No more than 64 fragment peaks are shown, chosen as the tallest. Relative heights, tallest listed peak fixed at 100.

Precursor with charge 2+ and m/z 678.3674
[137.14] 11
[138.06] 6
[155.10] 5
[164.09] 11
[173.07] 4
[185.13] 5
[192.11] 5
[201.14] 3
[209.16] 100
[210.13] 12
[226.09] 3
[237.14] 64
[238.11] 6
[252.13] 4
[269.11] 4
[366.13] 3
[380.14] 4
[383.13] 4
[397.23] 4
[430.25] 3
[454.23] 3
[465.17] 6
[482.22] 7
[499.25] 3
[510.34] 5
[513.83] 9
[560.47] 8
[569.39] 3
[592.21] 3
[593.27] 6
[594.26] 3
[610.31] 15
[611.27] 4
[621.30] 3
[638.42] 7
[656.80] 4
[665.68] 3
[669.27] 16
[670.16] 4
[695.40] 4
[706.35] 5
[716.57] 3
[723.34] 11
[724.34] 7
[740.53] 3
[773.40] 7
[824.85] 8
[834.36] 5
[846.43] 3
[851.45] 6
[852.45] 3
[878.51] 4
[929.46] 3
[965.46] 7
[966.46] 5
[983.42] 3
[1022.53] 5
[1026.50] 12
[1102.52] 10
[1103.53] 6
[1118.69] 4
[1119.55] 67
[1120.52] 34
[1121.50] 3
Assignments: 137.14 -> y1-H2O, 155.10 -> y1, 209.16 -> a2, 237.14 -> b2, 252.13 -> y2-NH3, 269.11 -> y2, 380.14 -> y3-NH3, 397.23 -> y3, 430.25 -> b5-H2O, 510.34 -> y4, 610.31 -> y12²⁺, 621.30 -> y5-NH3, 638.42 -> y5, 669.27 -> parent-H2O²⁺, 834.36 -> y7-NH3, 846.43 -> b9, 851.45 -> y7, 852.45 -> y7 M+1, 965.46 -> y9, 966.46 -> y9 M+1, 1022.53 -> y10, 1102.52 -> y11-NH3, 1103.53 -> y11-NH3 M+1, 1119.55 -> y11, 1120.52 -> y11 M+1
Leading candidate: HVPGGGNVQIQNK(+8)
Est. probability: 99%
Mods: a heavy SILAC label on K13
Calculated monoisotopic mass: 1354.7197 Da
Precursor mass error: +0.4 ppm
Bond coverage: 10 of 12
From protein: Microtubule-associated protein 4 (MAP4, P27816)
Location: 1016-1028
Measured neutral mass: 1354.720 Da

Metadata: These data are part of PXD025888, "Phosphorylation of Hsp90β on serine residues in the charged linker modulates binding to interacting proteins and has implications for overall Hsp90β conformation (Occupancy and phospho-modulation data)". The sample was sourced from Homo sapiens. Instrument used: Orbitrap Fusion. MS2 resolution: low (0.5 m/z tolerance).